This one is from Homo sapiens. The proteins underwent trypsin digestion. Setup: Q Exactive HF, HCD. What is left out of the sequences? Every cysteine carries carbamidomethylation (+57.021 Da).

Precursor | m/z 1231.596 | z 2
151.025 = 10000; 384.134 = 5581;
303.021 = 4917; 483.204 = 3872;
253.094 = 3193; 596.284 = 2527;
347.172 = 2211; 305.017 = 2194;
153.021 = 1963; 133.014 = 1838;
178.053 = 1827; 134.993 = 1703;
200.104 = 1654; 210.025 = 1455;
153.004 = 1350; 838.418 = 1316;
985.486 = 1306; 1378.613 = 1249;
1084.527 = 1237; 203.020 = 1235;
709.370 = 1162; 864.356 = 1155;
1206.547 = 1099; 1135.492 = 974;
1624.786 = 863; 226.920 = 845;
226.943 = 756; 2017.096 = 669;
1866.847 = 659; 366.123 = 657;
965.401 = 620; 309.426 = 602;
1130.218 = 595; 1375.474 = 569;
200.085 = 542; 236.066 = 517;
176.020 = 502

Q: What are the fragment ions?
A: 200.104 int AAG; 253.094 b2; 366.123 b3-18; 384.134 b3; 483.204 b4; 596.284 b5; 709.370 b6; 838.418 b7; 864.356 y7; 965.401 y8; 985.486 b8; 1084.527 b20^2; 1135.492 y10; 1206.547 y11; 1378.613 y13; 1624.786 y15

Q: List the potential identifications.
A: DHMVLLEFVTAAGITHGMDELY
Match probability: 99%

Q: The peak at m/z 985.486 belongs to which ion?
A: The signal at m/z 985.486 corresponds to b8, namely the first 8 residues (DHMVLLEF), charge 1+.

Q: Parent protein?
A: Green fluorescent protein (GFP, P42212, Aequorea victoria), residues 216 to 237.

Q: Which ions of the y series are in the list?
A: y7, y8, y10, y11, y13 and y15.

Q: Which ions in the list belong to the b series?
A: b2, b3, b4, b5, b6, b7, b8 and b20.